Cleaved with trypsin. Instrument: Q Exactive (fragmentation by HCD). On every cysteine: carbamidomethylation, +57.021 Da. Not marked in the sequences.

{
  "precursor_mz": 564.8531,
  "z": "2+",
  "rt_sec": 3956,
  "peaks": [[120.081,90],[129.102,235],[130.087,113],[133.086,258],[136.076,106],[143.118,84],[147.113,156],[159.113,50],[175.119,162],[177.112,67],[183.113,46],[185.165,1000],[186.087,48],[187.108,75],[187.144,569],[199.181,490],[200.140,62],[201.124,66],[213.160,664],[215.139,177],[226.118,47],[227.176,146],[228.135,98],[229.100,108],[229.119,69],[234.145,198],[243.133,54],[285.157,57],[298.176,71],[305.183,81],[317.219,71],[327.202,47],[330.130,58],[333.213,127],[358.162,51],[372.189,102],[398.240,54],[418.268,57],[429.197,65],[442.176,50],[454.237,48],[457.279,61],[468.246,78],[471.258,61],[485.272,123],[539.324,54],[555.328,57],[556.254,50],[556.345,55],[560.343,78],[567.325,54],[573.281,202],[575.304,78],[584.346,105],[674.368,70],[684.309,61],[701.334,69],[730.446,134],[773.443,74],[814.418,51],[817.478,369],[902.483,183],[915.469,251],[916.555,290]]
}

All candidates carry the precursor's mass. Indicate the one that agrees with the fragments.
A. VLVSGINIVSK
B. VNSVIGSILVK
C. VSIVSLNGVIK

A, sequence VLVSGINIVSK. Matching the b and y ions to the spectrum gives 8 for A, 1 for B and 3 for C.

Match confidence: very strong
Interpreted peaks: y1 147.113 | y2 234.145 | y3 333.213 | y5 560.343 | y7 730.446 | y8 817.478 | y9 916.555 | b2 213.160 | y1-H2O 129.102 | y1-NH3 130.087 | a2 185.165 | precursor-NH3(2+) 556.345 | internal GIN 285.157 | internal NIV 327.202 | internal SGIN 372.189 | internal GINI 398.240